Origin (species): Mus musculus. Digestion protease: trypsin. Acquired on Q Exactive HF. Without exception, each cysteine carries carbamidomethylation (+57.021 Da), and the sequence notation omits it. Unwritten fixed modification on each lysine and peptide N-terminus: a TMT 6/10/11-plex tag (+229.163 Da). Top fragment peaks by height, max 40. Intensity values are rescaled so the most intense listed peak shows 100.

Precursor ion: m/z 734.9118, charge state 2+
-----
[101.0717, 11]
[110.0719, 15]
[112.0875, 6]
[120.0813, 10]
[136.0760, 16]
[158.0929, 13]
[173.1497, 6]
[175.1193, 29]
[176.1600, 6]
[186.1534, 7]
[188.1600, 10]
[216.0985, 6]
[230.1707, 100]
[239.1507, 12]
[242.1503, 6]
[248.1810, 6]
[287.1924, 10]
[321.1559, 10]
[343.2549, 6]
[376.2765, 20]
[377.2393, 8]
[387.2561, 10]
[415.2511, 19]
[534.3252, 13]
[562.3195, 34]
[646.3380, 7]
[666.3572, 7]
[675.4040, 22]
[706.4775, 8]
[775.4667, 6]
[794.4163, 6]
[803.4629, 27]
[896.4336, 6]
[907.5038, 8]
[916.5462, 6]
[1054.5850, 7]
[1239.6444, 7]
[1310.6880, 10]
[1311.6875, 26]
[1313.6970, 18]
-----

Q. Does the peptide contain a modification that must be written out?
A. No reportable modification.

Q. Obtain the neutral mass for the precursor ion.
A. Subtract 1.00728 from the m/z and multiply the result by 2: 1467.809 Da.

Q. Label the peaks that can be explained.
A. y1+ +R = 175.1193; y5+ = 666.3572; y6+ +Q = 794.4163; y7+ +L = 907.5038; b1+ +G = 287.1924; b2+ +Q = 415.2511; b3+ +F = 562.3195; b4+ +L = 675.4040; b5+ +Q = 803.4629; b6+ +L = 916.5462; y1-NH3+ = 158.0929; y2-NH3+ = 321.1559; a2+ = 387.2561; a3+ = 534.3252; a5+ = 775.4667; int(SQ) = 216.0985; int(LQ) = 242.1503; immonium Q = 101.0717; immonium R-NH3 = 112.0875; immonium F = 120.0813; immonium Y = 136.0760; cleaved tag = 230.1707

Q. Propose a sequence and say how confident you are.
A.
  GQFLQLSQYR - very strong

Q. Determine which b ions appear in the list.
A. b1, b2, b3, b4, b5 and b6.